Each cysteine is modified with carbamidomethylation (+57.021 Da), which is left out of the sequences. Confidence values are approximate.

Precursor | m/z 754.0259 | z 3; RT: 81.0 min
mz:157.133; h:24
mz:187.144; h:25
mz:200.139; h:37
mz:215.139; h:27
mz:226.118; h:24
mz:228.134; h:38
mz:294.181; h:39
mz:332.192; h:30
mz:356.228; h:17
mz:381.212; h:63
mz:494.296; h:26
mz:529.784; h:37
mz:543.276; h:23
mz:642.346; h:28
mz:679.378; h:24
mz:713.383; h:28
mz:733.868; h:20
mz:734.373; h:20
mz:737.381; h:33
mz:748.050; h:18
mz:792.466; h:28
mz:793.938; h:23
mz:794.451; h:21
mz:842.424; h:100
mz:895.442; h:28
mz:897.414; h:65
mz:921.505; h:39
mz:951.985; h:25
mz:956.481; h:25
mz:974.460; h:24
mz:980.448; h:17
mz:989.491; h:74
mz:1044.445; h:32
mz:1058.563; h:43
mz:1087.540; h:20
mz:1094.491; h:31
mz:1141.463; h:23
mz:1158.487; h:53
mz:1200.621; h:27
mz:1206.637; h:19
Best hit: ALDKDVAEFLNM[+15.9949]CNELSFK
Confidence: 99%
Calculated monoisotopic mass: 2259.0552 Da
Bond coverage: 12 of 18
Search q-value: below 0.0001
Protein match: Serpin domain-containing protein (A0A7M7QHV4)
Location: 1846-1864
Order not fixed by the main ion series: A1-D5, N14-E15, F18-K19
Fragment assignments: 842.424 = b(8), 989.491 = b(9), 897.414 = y(7), 381.212 = y(3), 1158.487 = y(9), 294.181 = y(2), 228.134 = internal LN, 200.139 = internal LN-CO, 737.381 = y(6), 1044.445 = y(8), 1094.491 = y(9)-CH4SO, 642.346 = b(6), 713.383 = b(7), 494.296 = y(4), 157.133 = a(2), 543.276 = b(5), 1141.463 = y(9)-NH3, 980.448 = y(8)-CH4SO

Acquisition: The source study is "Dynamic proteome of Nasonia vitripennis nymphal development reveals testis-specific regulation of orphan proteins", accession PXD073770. Origin (species): Nasonia vitripennis. Proteomic profiling of heads, legs and testes of Nasonia vitripennis males across four successive pupal stages (white, red-eyed white, bicolor, black nymph), with a focus on testis differentiation. Each tissue and stage was sampled as three independent pools of 64 wasps. Cleaved with trypsin. Acquisition instrument: Q Exactive HF.